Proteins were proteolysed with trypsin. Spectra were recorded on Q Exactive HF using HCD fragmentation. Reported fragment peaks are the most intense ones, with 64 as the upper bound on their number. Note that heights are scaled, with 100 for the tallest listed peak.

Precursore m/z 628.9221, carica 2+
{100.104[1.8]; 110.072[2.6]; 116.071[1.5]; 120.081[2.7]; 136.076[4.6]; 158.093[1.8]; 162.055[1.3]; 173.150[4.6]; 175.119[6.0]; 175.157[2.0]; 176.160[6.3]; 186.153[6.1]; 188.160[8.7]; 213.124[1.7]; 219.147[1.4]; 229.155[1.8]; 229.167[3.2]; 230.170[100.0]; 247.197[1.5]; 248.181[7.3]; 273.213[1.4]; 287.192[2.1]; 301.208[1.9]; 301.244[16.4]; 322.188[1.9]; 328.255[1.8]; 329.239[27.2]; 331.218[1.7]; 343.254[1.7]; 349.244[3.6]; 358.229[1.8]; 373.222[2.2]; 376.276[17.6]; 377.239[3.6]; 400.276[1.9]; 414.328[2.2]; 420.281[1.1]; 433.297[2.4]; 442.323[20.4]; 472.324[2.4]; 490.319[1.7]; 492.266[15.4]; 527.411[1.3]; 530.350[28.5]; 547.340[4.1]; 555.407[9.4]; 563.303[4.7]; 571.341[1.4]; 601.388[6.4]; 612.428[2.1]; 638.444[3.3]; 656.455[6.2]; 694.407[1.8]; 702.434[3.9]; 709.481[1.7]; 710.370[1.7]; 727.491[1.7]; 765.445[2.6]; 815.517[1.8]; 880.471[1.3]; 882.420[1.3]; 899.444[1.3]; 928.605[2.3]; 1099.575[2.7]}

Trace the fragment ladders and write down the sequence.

The 2+ precursor ion, m/z 628.9221, has neutral mass 1255.830 Da.

y series, read from the C-terminus, beginning at water plus a proton (19.018):
y1 376.276: +357.258 = K(+229.16)
y2 433.297: +57.021 = G
y3 530.350: +97.053 = P
y4 601.388: +71.038 = A
y5 702.434: +101.046 = T
y6 815.517: +113.083 = L/I
y7 928.605: +113.088 = L/I
Going from the last y ion to the whole peptide (MH+): 328.23 = V with the terminal +229.16

The b ladder begins at 1.007 (a proton) and is read from the N-terminus:
b1 329.239: +328.232 = V with the terminal +229.16
b2 442.323: +113.084 = L/I
b3 555.407: +113.084 = L/I
b4 656.455: +101.048 = T
b5 727.491: +71.036 = A
The last b ion falls 511.34 short of MH+ minus water, which corresponds to a gap, not read here

Matched to (+229.16)-VILTAPGK(+229.16), 1255.827 Da calc. The steps do not tell L from I, so the letters chosen there are not shown by the ladders.

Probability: 0.99
Peak annotations: y1 376.28 | y2 433.30 | y3 530.35 | y4 601.39 | y5 702.43 | y6 815.52 | y7 928.61 | b1 329.24 | b2 442.32 | b3 555.41 | b4 656.46 | b5 727.49 | b4-H2O 638.44 | b5-H2O 709.48 | a1 301.24 | a2 414.33 | a3 527.41 | intact tag 230.17
Likely interfering peptide: (+229.16)-FDAFGNK(+229.16) (2+, m/z 628.86): y2 490.32 | b2 492.27 | y3 547.34 | b3 563.30 | y4 694.41 | b4 710.37 | y5 765.45 | y6 880.47